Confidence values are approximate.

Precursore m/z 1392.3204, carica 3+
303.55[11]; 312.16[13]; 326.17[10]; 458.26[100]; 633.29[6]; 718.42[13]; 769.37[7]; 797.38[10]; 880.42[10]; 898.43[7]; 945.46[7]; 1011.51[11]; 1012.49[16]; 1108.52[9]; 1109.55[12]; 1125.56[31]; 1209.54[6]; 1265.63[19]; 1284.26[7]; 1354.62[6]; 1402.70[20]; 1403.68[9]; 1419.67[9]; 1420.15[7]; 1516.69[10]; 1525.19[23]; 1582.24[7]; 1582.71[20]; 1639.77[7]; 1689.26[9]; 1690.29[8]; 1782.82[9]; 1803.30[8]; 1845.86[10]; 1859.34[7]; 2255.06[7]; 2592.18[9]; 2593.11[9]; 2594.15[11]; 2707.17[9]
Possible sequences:
#1 IPDPSTWTLNPDASYVYYC[Propionamide]ANETVHGVEFDFIPDVK picked at isotope +1 (prob. 40%)
#2 IPDPSTWTLNPDASYVYYC[Propionamide]AN[Deamidated]ETVHGVEFDFIPDVK (prob. 40%)
#3 another sequence or form (prob. 20%)
Either deamidation, or the instrument picked a heavier isotope.
Neutral mass: 4173.939 Da (M+1 peak)
Peak assignments, taking the likeliest candidate:
* 458.26 = y4
* 1125.56 = b10
* 1525.19 = y26^2+
* 1402.70 = y12
* 1265.63 = y11
* 312.16 = int(PDV)
* 718.42 = y6
* 1109.55 = y9
* 1011.51 = b9
* 880.42 = b8-H2O
* 1516.69 = y26-NH3^2+
* 797.38 = b7
* 326.17 = b3
* 1689.26 = y29^2+
* 1108.52 = b10-NH3
* 898.43 = b8
* 1582.24 = y27^2+
* 633.29 = int(PDASYV)

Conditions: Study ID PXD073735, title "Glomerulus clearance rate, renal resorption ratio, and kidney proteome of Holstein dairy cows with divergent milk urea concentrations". The analysed material came from Bos taurus. The sample: strain: German Holstein; material: kidney cortex and medulla; medium: total mixed ration, 15% crude protein. For digestion, trypsin was used. Analysis was carried out on Q Exactive HF.